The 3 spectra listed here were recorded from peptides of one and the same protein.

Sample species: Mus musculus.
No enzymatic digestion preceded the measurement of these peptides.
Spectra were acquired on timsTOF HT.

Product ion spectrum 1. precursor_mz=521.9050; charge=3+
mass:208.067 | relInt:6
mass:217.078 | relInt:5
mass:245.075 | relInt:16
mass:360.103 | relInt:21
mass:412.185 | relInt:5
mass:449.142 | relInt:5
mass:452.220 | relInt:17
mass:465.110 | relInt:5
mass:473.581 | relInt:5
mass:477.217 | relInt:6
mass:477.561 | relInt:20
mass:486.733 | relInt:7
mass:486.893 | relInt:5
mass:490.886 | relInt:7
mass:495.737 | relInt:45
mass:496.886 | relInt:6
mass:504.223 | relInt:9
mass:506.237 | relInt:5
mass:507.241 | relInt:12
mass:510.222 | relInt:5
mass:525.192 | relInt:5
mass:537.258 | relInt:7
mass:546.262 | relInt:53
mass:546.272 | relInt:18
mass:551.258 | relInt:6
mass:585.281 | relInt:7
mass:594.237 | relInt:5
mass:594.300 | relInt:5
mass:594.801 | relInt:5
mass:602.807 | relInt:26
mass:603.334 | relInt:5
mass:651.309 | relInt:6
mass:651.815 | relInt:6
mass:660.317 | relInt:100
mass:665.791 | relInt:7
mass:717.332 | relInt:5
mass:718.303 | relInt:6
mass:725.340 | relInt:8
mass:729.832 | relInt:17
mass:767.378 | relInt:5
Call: DEDLTSHMKSGESK
P(correct): 99%
Assignments: [(217.078, "a(2)"), (245.075, "b(2)"), (360.103, "b(3)"), (452.220, "y(8) 2+"), (486.733, "y(9)-H2O 2+"), (495.737, "y(9) 2+"), (507.241, "y(5)"), (537.258, "y(10)-H2O 2+"), (546.262, "y(10) 2+"), (602.807, "y(11) 2+"), (651.309, "y(12)-H2O 2+"), (651.815, "y(12)-H2O 2+ isotope"), (660.317, "y(12) 2+"), (665.791, "b(12) 2+")]

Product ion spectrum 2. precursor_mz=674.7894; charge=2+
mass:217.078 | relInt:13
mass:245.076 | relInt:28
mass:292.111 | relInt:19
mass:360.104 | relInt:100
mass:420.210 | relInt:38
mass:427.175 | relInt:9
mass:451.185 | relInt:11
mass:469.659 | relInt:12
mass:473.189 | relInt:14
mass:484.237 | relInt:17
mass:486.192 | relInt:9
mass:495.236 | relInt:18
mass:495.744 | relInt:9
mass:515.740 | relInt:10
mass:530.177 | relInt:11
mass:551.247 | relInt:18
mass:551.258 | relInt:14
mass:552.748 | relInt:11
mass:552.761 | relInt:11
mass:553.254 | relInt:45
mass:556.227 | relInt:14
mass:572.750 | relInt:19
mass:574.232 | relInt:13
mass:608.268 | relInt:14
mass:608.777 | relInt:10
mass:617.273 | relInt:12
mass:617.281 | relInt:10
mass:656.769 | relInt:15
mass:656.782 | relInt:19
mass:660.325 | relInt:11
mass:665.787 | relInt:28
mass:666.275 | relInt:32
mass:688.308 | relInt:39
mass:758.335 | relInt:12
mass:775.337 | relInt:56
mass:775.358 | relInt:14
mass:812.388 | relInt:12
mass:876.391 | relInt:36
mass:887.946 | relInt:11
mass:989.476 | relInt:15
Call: DEDLTSHMKSGE
P(correct): 99%
Assignments: [(217.078, "a(2)"), (245.076, "b(2)"), (292.111, "y(3)"), (360.104, "b(3)"), (420.210, "y(4)"), (473.189, "b(4)"), (495.236, "y(9) 2+"), (551.247, "y(5)"), (552.748, "y(10) 2+"), (556.227, "b(5)-H2O"), (572.750, "b(10) 2+"), (574.232, "b(5)"), (608.268, "y(11)-H2O 2+"), (617.273, "y(11) 2+"), (665.787, "p-H2O 2+"), (666.275, "p-NH3 2+"), (688.308, "y(6)"), (775.337, "y(7)"), (876.391, "y(8)"), (989.476, "y(9)")]

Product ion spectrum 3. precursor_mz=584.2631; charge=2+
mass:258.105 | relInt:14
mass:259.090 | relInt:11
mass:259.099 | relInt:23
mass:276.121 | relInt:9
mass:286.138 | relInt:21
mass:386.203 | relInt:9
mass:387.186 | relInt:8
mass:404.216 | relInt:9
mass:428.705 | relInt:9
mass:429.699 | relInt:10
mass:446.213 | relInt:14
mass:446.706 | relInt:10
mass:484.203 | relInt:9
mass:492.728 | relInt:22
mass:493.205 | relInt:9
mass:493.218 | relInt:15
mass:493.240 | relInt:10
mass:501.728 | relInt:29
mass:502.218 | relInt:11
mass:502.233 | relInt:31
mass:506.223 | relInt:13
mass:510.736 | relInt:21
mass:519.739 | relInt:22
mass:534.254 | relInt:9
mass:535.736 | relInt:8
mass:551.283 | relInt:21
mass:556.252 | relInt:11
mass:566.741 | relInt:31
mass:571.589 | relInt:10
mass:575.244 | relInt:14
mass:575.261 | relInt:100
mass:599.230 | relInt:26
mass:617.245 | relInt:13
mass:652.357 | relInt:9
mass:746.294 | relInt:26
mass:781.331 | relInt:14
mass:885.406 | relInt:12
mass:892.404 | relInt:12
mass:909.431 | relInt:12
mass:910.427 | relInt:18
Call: EEKDDFKQE
P(correct): 99%
Assignments: [(258.105, "y(2)-H2O"), (259.090, "b(2)"), (276.121, "y(2)"), (386.203, "y(3)-H2O"), (387.186, "b(3)"), (404.216, "y(3)"), (446.213, "y(7)-H2O 2+"), (446.706, "b(7) 2+"), (484.203, "b(4)-H2O"), (501.728, "b(8)-H2O 2+"), (502.218, "b(4)"), (502.233, "b(8)-H2O 2+ isotope"), (506.223, "internal KDDF"), (510.736, "b(8) 2+"), (519.739, "y(8) 2+"), (534.254, "y(4)-NH3"), (551.283, "y(4)"), (575.261, "p-H2O 2+"), (599.230, "b(5)-H2O"), (617.245, "b(5)"), (746.294, "b(6)-H2O"), (781.331, "y(6)"), (892.404, "b(7)"), (909.431, "y(7)")]

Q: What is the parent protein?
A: Osteopontin (Spp1, P10923).

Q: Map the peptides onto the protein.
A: EEKDDFKQE (63-71), DEDLTSHMKSGE (171-182), DEDLTSHMKSGESK (171-184).

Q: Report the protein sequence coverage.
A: 8% coverage, from 23 of 294 residues.